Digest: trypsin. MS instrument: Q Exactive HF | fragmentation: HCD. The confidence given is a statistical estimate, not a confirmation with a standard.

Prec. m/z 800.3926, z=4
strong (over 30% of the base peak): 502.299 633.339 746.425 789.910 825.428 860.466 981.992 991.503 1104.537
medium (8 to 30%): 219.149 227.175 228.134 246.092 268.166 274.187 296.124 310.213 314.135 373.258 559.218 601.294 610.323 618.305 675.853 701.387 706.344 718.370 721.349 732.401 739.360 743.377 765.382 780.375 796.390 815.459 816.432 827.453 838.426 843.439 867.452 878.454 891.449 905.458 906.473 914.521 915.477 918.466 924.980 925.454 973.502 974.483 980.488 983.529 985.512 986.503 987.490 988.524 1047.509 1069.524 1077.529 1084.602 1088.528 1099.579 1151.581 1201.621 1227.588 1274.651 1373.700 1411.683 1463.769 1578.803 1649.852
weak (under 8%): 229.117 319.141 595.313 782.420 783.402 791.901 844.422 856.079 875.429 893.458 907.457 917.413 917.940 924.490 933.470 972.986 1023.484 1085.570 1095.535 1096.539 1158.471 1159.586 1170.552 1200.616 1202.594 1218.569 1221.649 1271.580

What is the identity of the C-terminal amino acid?
The residue is arginine (R).

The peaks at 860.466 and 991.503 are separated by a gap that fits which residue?
Gap of 131.037 observed, consistent with residue mass 131.040 for methionine (M).

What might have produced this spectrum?
ITIIDRDGVTHEIDAPTDMNMNLMEVVR (confidence 99%)

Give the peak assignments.
b18^2 981.992
y5 633.339
y7 860.466
b15^2 825.428
b14^2 789.910
y6 746.425
y4 502.299
y8 991.503
b20^2 1104.537
b12^2 675.853
b19^2 1047.509
y7-NH3 843.439
y3 373.258
internal NL 228.134
b15 1649.852
y8-NH3 974.483
b17-H2O^2 915.477
b10 1084.602
internal MN 246.092
y8-H2O 973.502
y9-NH3 1088.528
internal PTD 314.135
y2 274.187
b14 1578.803
b8-NH3 867.452
b7 827.453
b21^3 780.375
internal PTD-H2O 296.124
internal II 227.175
b13^2 732.401
internal PTDMN 559.218
b15-H2O^2 816.432
b13 1463.769
b3-H2O 310.213
b18-H2O^2 972.986
b17^2 924.490
b23^3 856.079
b11 1221.649
y10-H2O 1218.569
internal ID 229.117
b20-H2O^2 1095.535

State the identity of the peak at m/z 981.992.
Peak at m/z 981.992, assigned b18^2: the first 18 residues (ITIIDRDGVTHEIDAPTD), charge 2+.

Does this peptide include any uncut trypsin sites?
The number of missed sites is 1: after R6.

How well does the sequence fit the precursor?
Taking 800.3953 as the calculated m/z, the error equals -3.3 ppm.